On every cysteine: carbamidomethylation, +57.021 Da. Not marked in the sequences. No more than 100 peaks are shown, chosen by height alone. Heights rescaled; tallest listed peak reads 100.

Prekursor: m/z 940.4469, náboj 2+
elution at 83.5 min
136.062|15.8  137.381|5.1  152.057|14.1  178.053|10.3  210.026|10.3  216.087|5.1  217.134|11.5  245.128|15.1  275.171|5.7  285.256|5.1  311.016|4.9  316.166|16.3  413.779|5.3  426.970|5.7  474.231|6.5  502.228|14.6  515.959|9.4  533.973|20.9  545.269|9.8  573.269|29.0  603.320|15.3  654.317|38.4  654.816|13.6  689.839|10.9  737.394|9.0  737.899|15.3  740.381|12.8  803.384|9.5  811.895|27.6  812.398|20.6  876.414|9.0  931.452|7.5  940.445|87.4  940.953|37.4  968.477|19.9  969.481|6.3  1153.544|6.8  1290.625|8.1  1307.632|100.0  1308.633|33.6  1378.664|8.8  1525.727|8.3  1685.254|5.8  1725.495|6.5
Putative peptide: AGEPFAPGANPMHGRDQK, probability 99%
Modifications: none; Error: -0.1 ppm; Bonds covered: 10 of 17; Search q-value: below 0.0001; Protein match: Formate acetyltransferase (pflB, Q99WZ7); Order taken from the database: A1-G2, P7-G8, A9-N10, P11-M12, G14-D16, Q17-K18
Peak identities: 217.134 = int. PF-CO, 245.128 = int. PF, 275.171 = y2, 316.166 = int. PFA, 474.231 = a5, 502.228 = b5, 545.269 = a6, 573.269 = b6, 603.320 = y5, 654.317 = y12^2+, 654.816 = y12^2+ M+1, 689.839 = y13^2+, 740.381 = y6, 803.384 = y15-NH3^2+, 811.895 = y15^2+, 812.398 = y15^2+ M+1, 876.414 = y16^2+, 931.452 = p-H2O^2+, 940.445 = p^2+, 940.953 = p^2+ M+1, 968.477 = y8, 969.481 = y8 M+1, 1153.544 = y10, 1307.632 = y12, 1308.633 = y12 M+1, 1378.664 = y13, 1525.727 = y14

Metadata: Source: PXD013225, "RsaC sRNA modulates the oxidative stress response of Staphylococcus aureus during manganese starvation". The sample was prepared from Staphylococcus aureus. Conditions of this sample: material: cytoplasmic proteins; method: label-free nanoLC-MS/MS. Cleavage enzyme: trypsin.